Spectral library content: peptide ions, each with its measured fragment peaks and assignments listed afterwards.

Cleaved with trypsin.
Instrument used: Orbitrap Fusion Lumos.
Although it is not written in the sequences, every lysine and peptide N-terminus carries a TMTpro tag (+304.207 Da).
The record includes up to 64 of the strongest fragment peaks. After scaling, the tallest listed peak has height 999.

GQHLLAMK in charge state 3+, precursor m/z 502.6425
110.071; 435 immonium H
199.180; 22
226.815; 74
226.831; 55
230.170; 26
233.186; 13
251.151; 13 int HL
291.669; 98
292.186; 39
298.212; 13 int LLA
299.062; 21
299.682; 21
300.183; 469
305.215; 38 cleaved tag
314.180; 919 b3 2+
356.725; 114
362.235; 67 b1
370.722; 318 b4 2+
379.262; 47
413.268; 27
418.298; 26
427.266; 86 b5 2+
451.320; 232 y1
462.300; 116 a2
462.783; 32 b6 2+
489.292; 48
490.295; 999 b2
531.383; 14
564.348; 13 y2-H2O
582.361; 261 y2
599.360; 112 a3
626.352; 25
627.354; 368 b3
652.398; 10
653.397; 356 y3
673.892; 11
675.901; 22
698.406; 11
740.439; 37 b4
745.391; 14
765.481; 14
766.482; 262 y4
853.522; 13 b5
879.566; 36 y5
924.558; 12 b6
1155.734; 11
1396.673; 11
Certainty: very high, 99%

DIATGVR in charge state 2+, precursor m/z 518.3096
158.092; 50 y1-NH3
175.118; 206 y1
226.813; 48
226.829; 63
230.169; 35
239.094; 21
257.160; 19 y2-NH3
258.144; 13 int TGV
271.176; 52
274.187; 12 y2
288.202; 798
305.215; 25 cleaved tag
308.192; 16
314.182; 22 y3-NH3
317.198; 10
331.207; 11 y3
344.202; 20
372.714; 21
403.229; 14
405.278; 16
415.227; 38 y4-NH3
420.241; 82 b1
432.255; 14 y4
433.273; 111
486.263; 10 y5-NH3
496.296; 22
503.292; 16 y5
504.276; 12
504.346; 12
509.303; 25 prec-H2O 2+
532.340; 63
533.325; 59 b2
603.345; 18
604.362; 69 b3
616.375; 364 y6
633.390; 38
676.432; 15
705.409; 34 b4
714.377; 16
730.405; 15
731.399; 27
744.418; 12 b5-H2O
748.414; 428
762.429; 102 b5
788.421; 23
806.446; 69
861.477; 40
863.466; 128
874.473; 365
876.473; 332
878.483; 338
880.492; 999
902.468; 22
905.470; 27
906.480; 32
908.484; 46
909.488; 73
Certainty: very high, 99%

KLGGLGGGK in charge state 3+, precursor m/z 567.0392
226.818; 121
230.170; 144
232.177; 40
233.187; 22
240.461; 11
305.215; 67 cleaved tag
323.225; 18
326.455; 10
355.264; 34
369.262; 81 b1 2+
388.289; 46
412.312; 14
425.803; 45 b2 2+
451.319; 66 y1
454.314; 52 b3 2+
467.268; 14
468.829; 15
477.048; 15
482.825; 81 b4 2+
508.343; 41 y2
525.369; 93
539.368; 71 b5 2+
565.363; 62 y3
578.379; 40
582.398; 49
622.384; 175 y4
624.898; 25 b8 2+
633.904; 32
691.461; 21
694.394; 19
695.482; 45
697.951; 71
735.471; 193 y5
769.492; 364
770.487; 508
772.495; 999
807.479; 43
809.527; 25
849.510; 173 y7
894.613; 31
916.595; 20
918.591; 29
922.614; 42
923.599; 24
944.584; 17
962.594; 133 y8
979.630; 14
1049.729; 18
1112.665; 14
1233.754; 19
1239.783; 35
1240.780; 42
1266.809; 13
1297.800; 19
1314.823; 78
1376.835; 220
1380.832; 277
1384.855; 96
1388.870; 566
1390.866; 272
1404.828; 24
1409.828; 26
1416.869; 32
1417.868; 44
Certainty: very high, 99%

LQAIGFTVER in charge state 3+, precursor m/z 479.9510
120.080; 116 immonium F
175.119; 189 y1
223.063; 115
226.812; 385
226.828; 783
227.884; 82
243.374; 101
273.682; 159
293.017; 80
299.061; 326
301.058; 516
305.213; 94 cleaved tag
306.143; 106 int GFT
355.069; 203
357.066; 592
390.307; 101 a1
401.693; 88
418.298; 494 b1
435.323; 156
451.320; 351
461.442; 90
488.418; 87
497.833; 91
504.276; 187 y4
517.367; 221
532.895; 89
533.326; 115
535.525; 86
536.143; 109
546.355; 665 b2
564.402; 118
589.396; 174 a3
617.395; 846 b3
618.389; 121
630.450; 304
651.342; 151 y5
708.364; 999 y6
730.479; 125 b4
745.368; 184
764.697; 91
821.448; 138 y7
1155.710; 105
Certainty: very high, 99%

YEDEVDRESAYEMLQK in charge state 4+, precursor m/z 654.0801
136.075; 105 immonium Y
226.817; 114
226.832; 28
230.170; 80
242.150; 35 int LQ
281.188; 81
281.679; 83 y2-NH3 2+
293.113; 33 int YE
305.214; 78 cleaved tag
347.718; 29
363.199; 30
372.204; 59
375.726; 67
388.288; 47
404.281; 54
419.741; 43
439.250; 40
450.317; 36
451.319; 882 y1
452.283; 40
467.260; 49
467.760; 50
468.274; 37 b1
526.806; 46
561.369; 73 y2-H2O
562.352; 271 y2-NH3
564.403; 199
567.327; 71
571.361; 36
579.378; 480 y2
626.366; 76
635.441; 55
645.398; 51
692.462; 124 y3
693.416; 70
698.864; 96
712.346; 55 b3
714.835; 55
735.852; 95
749.481; 64
749.852; 360 b10 2+
777.440; 73
817.385; 97
831.382; 328 b11 2+
881.907; 219
895.904; 999 b12 2+
900.063; 34
903.528; 34
904.528; 49
947.424; 63
947.930; 85
951.528; 32
952.529; 41
961.424; 229 b13 2+
1018.473; 32
1055.491; 35 b6
1145.667; 42
1146.663; 86
1148.666; 114
1150.679; 142
1151.683; 148
1152.683; 390
1635.682; 53
1636.677; 66
Certainty: very high, 99%

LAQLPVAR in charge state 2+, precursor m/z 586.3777
175.119; 265 y1
213.160; 87
226.814; 161
226.831; 123
230.170; 87
257.161; 65
265.122; 22
268.166; 28 int PVA
305.214; 97 cleaved tag
312.228; 67
313.231; 75
323.225; 38
353.747; 26
356.227; 20
357.232; 61
376.288; 39
388.289; 31
390.305; 21 a1
404.283; 342
412.234; 21
418.298; 67 b1
420.241; 27
425.250; 77 y4-NH3
442.280; 91 y4
451.319; 77
477.042; 21
488.769; 21
489.335; 58 b2
501.334; 37
538.332; 30 y5-NH3
554.826; 32
555.359; 28 y5
568.400; 30
569.385; 63
575.359; 23
617.393; 171 b3
683.411; 43
703.050; 22
730.476; 214 b4
737.421; 22
745.385; 38
754.457; 89 y7
763.445; 22
769.366; 32
801.972; 36
867.538; 31
898.592; 24
940.567; 22
942.582; 65
993.593; 22
999.606; 71
1010.611; 343
1012.612; 312
1014.620; 102
1016.629; 999
1044.624; 42
1045.628; 86
1122.102; 23
1155.918; 35
Certainty: very high, 99%